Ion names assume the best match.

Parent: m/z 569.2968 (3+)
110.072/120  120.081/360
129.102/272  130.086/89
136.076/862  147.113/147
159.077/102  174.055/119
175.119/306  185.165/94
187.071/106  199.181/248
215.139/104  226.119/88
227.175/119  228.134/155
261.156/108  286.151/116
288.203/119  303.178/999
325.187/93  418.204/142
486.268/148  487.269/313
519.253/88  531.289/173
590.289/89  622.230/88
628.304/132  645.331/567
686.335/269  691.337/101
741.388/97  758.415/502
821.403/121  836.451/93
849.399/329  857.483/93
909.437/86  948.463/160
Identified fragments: y1 (175.119); y2 (303.178); y3 (418.204); y4 (531.289); y5 (645.331); y6 (758.415); y7 (857.483); b6 (686.335); b7 (849.399); b8 (948.463); y2-17 (286.151); y5-17 (628.304); y6-17 (741.388); b3-18 (325.187); a7 (821.403); LN internal (228.134); imm. Y (136.076)
Assignment: KVDVDEYVLNLDQR
Chance of being right: 99%
Mods: none
Chemical formula: C74H120N20O26
Neutral mass: 1704.869 Da

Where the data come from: The study's record names Spodoptera frugiperda and Trichoplusia ni. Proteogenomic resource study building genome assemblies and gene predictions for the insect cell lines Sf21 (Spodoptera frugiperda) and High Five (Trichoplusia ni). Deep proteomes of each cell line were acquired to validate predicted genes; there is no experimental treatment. Sample details: strain: Sf21; material: cells; extract: tryptic peptides, high pH reversed-phase prefractionated; method: MaxQuant Andromeda peak list, HCD FTMS. The protease here was trypsin. Note that fragments of known charge are reported as if singly charged.